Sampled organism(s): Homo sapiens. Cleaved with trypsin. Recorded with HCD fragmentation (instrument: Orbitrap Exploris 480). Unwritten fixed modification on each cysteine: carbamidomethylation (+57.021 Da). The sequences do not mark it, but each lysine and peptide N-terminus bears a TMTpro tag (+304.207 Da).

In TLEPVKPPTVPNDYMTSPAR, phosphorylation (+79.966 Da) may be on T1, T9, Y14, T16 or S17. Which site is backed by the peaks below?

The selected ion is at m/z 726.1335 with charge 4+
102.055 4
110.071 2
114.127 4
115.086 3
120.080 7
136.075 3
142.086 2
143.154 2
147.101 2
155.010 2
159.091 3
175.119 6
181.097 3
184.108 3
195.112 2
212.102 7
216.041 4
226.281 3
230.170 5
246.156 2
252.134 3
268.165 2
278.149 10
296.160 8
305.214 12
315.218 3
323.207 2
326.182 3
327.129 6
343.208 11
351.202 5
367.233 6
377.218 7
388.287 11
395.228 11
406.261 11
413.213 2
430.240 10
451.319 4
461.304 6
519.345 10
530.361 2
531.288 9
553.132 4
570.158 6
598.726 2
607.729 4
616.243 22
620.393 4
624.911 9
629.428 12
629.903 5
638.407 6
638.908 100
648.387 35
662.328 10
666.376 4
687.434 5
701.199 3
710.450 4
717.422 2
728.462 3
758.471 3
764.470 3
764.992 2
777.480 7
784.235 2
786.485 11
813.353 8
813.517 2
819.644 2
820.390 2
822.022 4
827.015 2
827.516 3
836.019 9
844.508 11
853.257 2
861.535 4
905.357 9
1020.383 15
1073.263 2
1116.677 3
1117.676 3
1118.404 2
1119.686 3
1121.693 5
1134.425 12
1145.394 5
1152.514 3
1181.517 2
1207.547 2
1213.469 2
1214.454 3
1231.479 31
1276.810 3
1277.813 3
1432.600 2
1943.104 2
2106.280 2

The assignment to Y14 agrees with y(5) at 531.288 and y(6) at 662.328, while the assignment to T16 does not. y(4) at 430.240, y(5) at 531.288 and y(6) at 662.328 can be matched with the modification on Y14, but not with it on S17. A fit to y(10)(2+) at 616.243, y(8) at 1020.383 and y(10) at 1231.479 is obtained with Y14 and not with T9. Site assignment: Y14 (TLEPVKPPTVPNDY(ph)MTSPAR).

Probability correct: 0.99
Labelled peaks: 175.119 = y(1), 246.156 = y(2), 343.208 = y(3), 430.240 = y(4), 531.288 = y(5), 662.328 = y(6), 905.357 = y(7), 1020.383 = y(8), 1134.425 = y(9), 1231.479 = y(10), 616.243 = y(10)(2+), 813.353 = y(14)(2+), 406.261 = b(1), 519.345 = b(2), 648.387 = b(3), 844.508 = b(5), 1276.810 = b(6), 638.908 = b(6)(2+), 687.434 = b(7)(2+), 786.485 = b(9)(2+), 836.019 = b(10)(2+), 326.182 = y(3)-17, 413.213 = y(4)-17, 1213.469 = y(10)-18, 1214.454 = y(10)-17, 607.729 = y(10)-17(2+), 629.903 = b(6)-18(2+), 777.480 = b(9)-18(2+), 827.015 = b(10)-18(2+), 620.393 = a(3), 184.108 = internal PN-28, 195.112 = internal PP, 212.102 = internal PN, 278.149 = internal PPT-18, 296.160 = internal PPT, 327.129 = internal PND, 395.228 = internal PPTV, 530.361 = internal KP, 570.158 = internal PNDY(ph), 629.428 = internal PVK, 701.199 = internal PNDY(ph)M, 728.462 = internal KPPT, 758.471 = internal EPVK, 102.055 = E immonium, 136.075 = Y immonium, 216.041 = Y(ph) immonium, 305.214 = tag ion, 827.516 = b(10)-18(2+) isotope, 1277.813 = b(6) isotope